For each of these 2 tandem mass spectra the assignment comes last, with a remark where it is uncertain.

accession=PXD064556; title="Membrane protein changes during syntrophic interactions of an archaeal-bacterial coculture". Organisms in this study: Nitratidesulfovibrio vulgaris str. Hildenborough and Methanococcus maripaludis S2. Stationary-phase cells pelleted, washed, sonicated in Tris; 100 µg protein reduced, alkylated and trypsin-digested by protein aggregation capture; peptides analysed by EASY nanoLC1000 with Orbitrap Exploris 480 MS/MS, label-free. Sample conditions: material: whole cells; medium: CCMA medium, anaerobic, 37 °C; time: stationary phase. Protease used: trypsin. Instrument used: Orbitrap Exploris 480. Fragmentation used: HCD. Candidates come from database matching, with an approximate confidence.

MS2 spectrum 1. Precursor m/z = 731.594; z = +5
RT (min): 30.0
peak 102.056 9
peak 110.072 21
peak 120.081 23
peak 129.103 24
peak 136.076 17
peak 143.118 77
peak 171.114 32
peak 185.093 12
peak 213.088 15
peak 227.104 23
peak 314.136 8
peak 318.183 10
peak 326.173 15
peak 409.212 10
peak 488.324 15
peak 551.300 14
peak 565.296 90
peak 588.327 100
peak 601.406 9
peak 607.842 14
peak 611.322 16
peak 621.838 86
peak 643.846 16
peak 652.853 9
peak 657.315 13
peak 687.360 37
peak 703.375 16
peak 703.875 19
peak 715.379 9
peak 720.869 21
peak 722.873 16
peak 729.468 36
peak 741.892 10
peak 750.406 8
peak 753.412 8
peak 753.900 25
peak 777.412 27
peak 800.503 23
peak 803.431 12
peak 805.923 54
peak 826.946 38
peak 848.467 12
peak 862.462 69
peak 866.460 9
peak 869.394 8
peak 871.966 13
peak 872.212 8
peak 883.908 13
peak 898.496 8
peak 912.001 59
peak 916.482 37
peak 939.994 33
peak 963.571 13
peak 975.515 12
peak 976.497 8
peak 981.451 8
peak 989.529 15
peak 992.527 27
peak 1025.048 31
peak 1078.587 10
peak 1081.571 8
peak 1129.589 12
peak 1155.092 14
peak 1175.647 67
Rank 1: AVFVVDRN(+0.98)GTITHAQIVPEVTTEPDYAGAIAAAKK
Estimated confidence: 80%
Neutral mass: 3652.934 Da
Fragment assignments:
peak 102.056 9 E immonium
peak 110.072 21 H immonium
peak 120.081 23 F immonium
peak 129.103 24 y1-H2O
peak 136.076 17 Y immonium
peak 143.118 77 a2
peak 171.114 32 b2
peak 185.093 12 internal PD-CO
peak 213.088 15 internal PD
peak 227.104 23 internal PE
peak 314.136 8 ?
peak 318.183 10 b3
peak 326.173 15 internal VPE
peak 409.212 10 ?
peak 488.324 15 y5
peak 551.300 14 ?
peak 565.296 90 ?
peak 588.327 100 y12^2
peak 601.406 9 y6
peak 607.842 14 ?
peak 611.322 16 y18^3
peak 621.838 86 ?
peak 643.846 16 y13-H2O^2
peak 652.853 9 y13^2
peak 657.315 13 internal PEVTTE
peak 687.360 37 ?
peak 703.375 16 y14^2
peak 703.875 19 y14^2+i
peak 715.379 9 ?
peak 720.869 21 ?
peak 722.873 16 ?
peak 729.468 36 y8
peak 741.892 10 b14^2
peak 750.406 8 b21^3
peak 753.412 8 ?
peak 753.900 25 y15^2
peak 777.412 27 ?
peak 800.503 23 y9
peak 803.431 12 y16^2
peak 805.923 54 b15^2
peak 826.946 38 ?
peak 848.467 12 ?
peak 862.462 69 b16^2
peak 866.460 9 ?
peak 869.394 8 ?
peak 871.966 13 ?
peak 872.212 8 ?
peak 883.908 13 ?
peak 898.496 8 ?
peak 912.001 59 b17^2
peak 916.482 37 y18^2
peak 939.994 33 ?
peak 963.571 13 y10
peak 975.515 12 ?
peak 976.497 8 ?
peak 981.451 8 ?
peak 989.529 15 ?
peak 992.527 27 ?
peak 1025.048 31 b19^2
peak 1078.587 10 y11
peak 1081.571 8 ?
peak 1129.589 12 ?
peak 1155.092 14 ?
peak 1175.647 67 y12

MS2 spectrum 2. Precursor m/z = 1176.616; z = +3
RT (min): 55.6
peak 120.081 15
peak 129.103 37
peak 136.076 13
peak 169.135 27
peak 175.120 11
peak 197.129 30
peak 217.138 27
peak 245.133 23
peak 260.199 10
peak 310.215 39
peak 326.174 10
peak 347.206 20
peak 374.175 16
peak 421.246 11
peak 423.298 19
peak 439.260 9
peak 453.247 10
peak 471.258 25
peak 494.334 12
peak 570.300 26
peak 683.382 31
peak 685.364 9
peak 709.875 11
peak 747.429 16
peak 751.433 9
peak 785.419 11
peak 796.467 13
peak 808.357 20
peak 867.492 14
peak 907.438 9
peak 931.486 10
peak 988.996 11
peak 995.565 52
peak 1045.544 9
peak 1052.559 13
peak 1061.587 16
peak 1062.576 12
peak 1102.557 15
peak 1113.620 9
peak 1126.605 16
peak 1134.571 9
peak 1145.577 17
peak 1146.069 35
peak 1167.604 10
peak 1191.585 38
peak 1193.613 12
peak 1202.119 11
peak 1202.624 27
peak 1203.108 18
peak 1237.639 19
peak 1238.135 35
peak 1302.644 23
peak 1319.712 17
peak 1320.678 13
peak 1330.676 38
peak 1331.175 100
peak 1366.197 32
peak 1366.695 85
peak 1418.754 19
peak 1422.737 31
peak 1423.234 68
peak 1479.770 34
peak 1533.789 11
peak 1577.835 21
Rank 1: no reliable match
Neutral mass: 3526.826 Da